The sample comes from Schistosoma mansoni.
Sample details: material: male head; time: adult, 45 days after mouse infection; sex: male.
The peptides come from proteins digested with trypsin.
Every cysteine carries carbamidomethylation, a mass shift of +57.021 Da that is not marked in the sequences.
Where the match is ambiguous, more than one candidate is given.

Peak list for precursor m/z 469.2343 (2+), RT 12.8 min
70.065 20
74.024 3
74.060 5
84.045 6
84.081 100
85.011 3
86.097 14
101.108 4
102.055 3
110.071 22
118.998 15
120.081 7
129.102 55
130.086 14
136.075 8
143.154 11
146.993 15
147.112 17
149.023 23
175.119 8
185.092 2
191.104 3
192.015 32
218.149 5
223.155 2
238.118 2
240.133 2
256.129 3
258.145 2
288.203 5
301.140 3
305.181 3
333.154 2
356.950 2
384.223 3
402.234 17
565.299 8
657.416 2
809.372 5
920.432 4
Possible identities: {"KEDYPSAK": "99%"}
Modifications: none | Share of listed intensity explained: 60%
Marked peaks:
70.065 20 imm P
74.024 3 ?
74.060 5 ?
84.045 6 imm E-H2O
84.081 100 imm K-NH3
85.011 3 ?
86.097 14 ?
101.108 4 a1
102.055 3 imm E
110.071 22 ?
118.998 15 ?
120.081 7 ?
129.102 55 y1-H2O
130.086 14 y1-NH3
136.075 8 imm Y
143.154 11 ?
146.993 15 ?
147.112 17 y1
149.023 23 ?
175.119 8 ?
185.092 2 ?
191.104 3 ?
192.015 32 ?
218.149 5 y2
223.155 2 ?
238.118 2 PSA-H2O internal
240.133 2 b2-H2O
256.129 3 PSA internal
258.145 2 b2
288.203 5 ?
301.140 3 ?
305.181 3 y3
333.154 2 ?
356.950 2 ?
384.223 3 y4-H2O
402.234 17 y4
565.299 8 y5
657.416 2 ?
809.372 5 y7
920.432 4 ?